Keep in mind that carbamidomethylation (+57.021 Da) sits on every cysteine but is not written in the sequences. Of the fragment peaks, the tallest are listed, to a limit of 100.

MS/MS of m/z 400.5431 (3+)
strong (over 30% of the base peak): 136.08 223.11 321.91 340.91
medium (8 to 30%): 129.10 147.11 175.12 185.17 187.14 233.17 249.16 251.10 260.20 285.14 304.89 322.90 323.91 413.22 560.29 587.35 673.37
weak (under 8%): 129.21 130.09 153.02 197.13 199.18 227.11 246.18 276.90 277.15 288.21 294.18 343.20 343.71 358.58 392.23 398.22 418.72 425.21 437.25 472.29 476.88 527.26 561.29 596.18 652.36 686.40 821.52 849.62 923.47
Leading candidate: YISYIFHEK
Estimated confidence: confident
Alternatives: n/a
Mods: none; Chemical formula: C59H82N12O15; Calculated mass: 1198.6023 Da; Error: +4.3 ppm; Share of listed intensity explained: 39%; Bond coverage: 6 of 8; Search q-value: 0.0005
Annotated peaks: [(136.08, "imm(Y)"), (249.16, "a(2)"), (129.10, "y(1)-H2O"), (147.11, "y(1)"), (673.37, "y(5)"), (560.29, "y(4)"), (413.22, "y(3)"), (277.15, "b(2)"), (398.22, "int IFH"), (527.26, "b(4)"), (923.47, "y(7)"), (418.72, "y(6)++"), (130.09, "y(1)-NH3")]

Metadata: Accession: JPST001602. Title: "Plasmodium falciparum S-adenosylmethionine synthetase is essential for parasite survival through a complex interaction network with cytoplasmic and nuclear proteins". The sample: organism: Plasmodium falciparum; strain: NF54; extract: streptavidin pull-down of biotinylated proteins; method: nanoLC-MS/MS Orbitrap Exploris 480 DDA positive mode. Proteins were proteolysed with trypsin. Fragmentation method: HCD.